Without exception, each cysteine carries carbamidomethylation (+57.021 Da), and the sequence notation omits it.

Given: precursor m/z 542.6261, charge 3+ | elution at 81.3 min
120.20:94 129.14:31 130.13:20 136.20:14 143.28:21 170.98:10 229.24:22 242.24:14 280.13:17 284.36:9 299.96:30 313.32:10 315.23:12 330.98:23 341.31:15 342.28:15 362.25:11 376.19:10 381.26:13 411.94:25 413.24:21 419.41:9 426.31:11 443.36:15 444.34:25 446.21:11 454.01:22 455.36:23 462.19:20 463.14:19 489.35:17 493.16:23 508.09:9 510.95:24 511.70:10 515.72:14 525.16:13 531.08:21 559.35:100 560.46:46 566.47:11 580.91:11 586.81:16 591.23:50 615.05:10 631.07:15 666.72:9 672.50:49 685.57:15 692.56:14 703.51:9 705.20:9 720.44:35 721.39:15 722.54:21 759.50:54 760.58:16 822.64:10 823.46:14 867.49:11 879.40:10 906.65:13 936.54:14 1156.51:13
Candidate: KTDVFEFSLPMALK - 0.99
Molecular formula: C76H120N16O21S
Share of listed intensity explained: 47%
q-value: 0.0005
Measured neutral mass: 1624.856 Da
Residues whose order the peaks leave open: K1-F5, M11-K14
Peak assignments: 462.19 y4; 559.35 y5; 672.50 y6; 759.50 y7; 906.65 y8; 454.01 y8^2; 591.23 b5; 720.44 b6; 867.49 b7; 129.14 y1-18; 242.24 y2-18; 313.32 y3-18; 426.31 b4-18; 444.34 b4 or y4-18; 120.20 immonium F; 560.46 y5 13C; 721.39 b6 13C; 760.58 y7 13C

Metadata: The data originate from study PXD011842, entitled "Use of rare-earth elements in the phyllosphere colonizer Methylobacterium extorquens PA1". Species sampled: Methylorubrum extorquens PA1. Conditions of this sample: strain: PA1; material: bacterial cells. Protein cleavage by trypsin. Acquisition: HCD on Orbitrap Fusion. MS2 resolution: low (0.5 m/z tolerance).